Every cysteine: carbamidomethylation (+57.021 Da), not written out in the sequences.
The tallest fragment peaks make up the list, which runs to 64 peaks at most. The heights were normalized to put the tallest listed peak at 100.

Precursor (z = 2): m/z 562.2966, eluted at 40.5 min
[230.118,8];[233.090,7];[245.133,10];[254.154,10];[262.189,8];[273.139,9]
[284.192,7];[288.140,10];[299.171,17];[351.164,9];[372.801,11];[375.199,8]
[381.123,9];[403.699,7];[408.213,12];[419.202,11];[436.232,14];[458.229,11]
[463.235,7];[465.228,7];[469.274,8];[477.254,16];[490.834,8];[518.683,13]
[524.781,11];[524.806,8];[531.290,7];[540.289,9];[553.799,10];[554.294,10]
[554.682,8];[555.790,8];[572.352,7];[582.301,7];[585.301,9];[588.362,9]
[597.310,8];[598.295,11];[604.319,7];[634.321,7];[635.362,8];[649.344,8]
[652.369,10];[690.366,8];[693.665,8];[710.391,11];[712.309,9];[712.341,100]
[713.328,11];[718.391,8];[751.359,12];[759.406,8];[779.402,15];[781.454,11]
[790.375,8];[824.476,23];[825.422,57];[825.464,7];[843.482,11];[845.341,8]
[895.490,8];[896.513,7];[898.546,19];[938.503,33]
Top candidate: GQILFEFNR
Confidence in the match: high
PTMs: none | Molecular formula: C52H78N14O14 | Source protein: Zinc metalloprotease (CCNA_01955, A0A0H3C7U4) | Location: 323-331 | Protein's organism: Caulobacter vibrioides | Observed mass: 1122.579 Da | Order not fixed by the main ion series: G1-Q2, F5-E6, F7-R9
Annotation: 299.171 (b3+); 419.202 (y3-NH3+); 436.232 (y3+); 524.781 (y8-H2O++); 712.341 (y5+); 825.422 (y6+); 938.503 (y7+)

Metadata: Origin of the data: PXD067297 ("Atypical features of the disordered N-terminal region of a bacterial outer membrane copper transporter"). Organism: Caulobacter vibrioides NA1000. Sample details: strain: NA1000; medium: PYE. Digestion: trypsin. The peptides were measured on timsTOF Pro.